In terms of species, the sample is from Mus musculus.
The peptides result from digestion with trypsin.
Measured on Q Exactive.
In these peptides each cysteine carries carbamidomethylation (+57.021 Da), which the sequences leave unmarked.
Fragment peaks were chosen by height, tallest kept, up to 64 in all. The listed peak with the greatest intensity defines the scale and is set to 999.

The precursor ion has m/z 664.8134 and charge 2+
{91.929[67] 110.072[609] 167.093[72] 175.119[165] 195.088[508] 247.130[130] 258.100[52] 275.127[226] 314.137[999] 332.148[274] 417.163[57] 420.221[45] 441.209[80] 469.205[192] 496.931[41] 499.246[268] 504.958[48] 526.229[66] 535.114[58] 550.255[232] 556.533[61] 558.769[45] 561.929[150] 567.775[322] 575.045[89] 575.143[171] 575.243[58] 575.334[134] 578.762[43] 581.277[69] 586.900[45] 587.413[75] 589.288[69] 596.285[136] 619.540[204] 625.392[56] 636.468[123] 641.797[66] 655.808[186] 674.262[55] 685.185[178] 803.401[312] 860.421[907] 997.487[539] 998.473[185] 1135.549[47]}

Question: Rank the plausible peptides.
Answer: HGHHGPGTQSASR, 0.99

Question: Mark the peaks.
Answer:
  175.119 y1
  420.221 y4
  803.401 y8
  860.421 y9
  997.487 y10
  499.246 y10 2+
  567.775 y11 2+
  596.285 y12 2+
  195.088 b2
  332.148 b3
  469.205 b4
  526.229 b5
  558.769 y11-H2O 2+
  314.137 b3-H2O
  167.093 a2
  441.209 a4
  655.808 precursor-H2O 2+
  247.130 HH-CO internal
  275.127 HH internal
  110.072 imm H